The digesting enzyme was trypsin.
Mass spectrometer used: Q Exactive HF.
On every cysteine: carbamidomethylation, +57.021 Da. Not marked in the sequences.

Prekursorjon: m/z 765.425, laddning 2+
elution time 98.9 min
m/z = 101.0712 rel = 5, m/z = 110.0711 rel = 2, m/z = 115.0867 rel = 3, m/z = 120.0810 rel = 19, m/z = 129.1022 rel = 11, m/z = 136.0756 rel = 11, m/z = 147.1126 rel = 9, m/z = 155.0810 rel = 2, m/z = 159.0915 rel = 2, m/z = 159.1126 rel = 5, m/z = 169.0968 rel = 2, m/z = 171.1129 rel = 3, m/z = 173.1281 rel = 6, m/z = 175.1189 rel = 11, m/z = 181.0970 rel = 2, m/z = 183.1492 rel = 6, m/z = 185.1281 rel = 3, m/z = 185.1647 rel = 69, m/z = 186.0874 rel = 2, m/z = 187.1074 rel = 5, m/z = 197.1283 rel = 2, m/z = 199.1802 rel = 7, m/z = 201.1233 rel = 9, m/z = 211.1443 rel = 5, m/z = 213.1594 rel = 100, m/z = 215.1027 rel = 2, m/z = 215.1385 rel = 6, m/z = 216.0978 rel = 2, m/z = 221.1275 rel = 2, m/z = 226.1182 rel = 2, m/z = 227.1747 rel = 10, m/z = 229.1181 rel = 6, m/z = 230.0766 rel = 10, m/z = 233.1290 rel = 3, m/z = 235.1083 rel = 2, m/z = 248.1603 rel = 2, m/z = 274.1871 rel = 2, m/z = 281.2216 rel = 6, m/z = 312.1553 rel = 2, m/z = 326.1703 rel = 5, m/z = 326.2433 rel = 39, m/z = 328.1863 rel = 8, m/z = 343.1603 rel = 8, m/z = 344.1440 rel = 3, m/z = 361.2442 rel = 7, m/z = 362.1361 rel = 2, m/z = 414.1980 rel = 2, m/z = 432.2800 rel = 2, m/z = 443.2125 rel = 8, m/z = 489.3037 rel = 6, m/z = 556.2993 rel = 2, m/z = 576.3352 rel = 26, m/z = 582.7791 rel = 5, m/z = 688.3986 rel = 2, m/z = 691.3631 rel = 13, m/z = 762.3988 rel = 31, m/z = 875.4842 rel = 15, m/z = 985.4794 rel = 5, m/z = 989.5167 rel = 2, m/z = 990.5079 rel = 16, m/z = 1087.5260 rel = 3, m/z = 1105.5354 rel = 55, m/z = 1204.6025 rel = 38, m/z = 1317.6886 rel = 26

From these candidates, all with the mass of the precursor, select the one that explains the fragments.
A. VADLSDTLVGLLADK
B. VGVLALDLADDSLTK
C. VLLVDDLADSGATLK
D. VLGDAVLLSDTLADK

Choice C, VLLVDDLADSGATLK. Matched b and y ions per candidate: 2 for A, 3 for B, 14 for C and 3 for D.

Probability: 0.99
Peaks accounted for: {"y1": 147.1126, "y3": 361.2442, "y4": 432.2800, "y5": 489.3037, "y6": 576.3352, "y7": 691.3631, "y8": 762.3988, "y9": 875.4842, "y10": 990.5079, "y11": 1105.5354, "y12": 1204.6025, "y13": 1317.6886, "b2": 213.1594, "b3": 326.2433, "y1-H2O": 129.1022, "y11-H2O": 1087.5260, "a2": 185.1647, "int LA": 185.1281, "int VD-CO": 187.1074, "int TL-H2O": 197.1283, "int LL-CO": 199.1802, "int DL-CO": 201.1233, "int VD": 215.1027, "int TL": 215.1385, "int SGA": 216.0978, "int LL": 227.1747, "int DL": 229.1181, "int LVD": 328.1863, "int DDL": 344.1440, "int LVDD": 443.2125}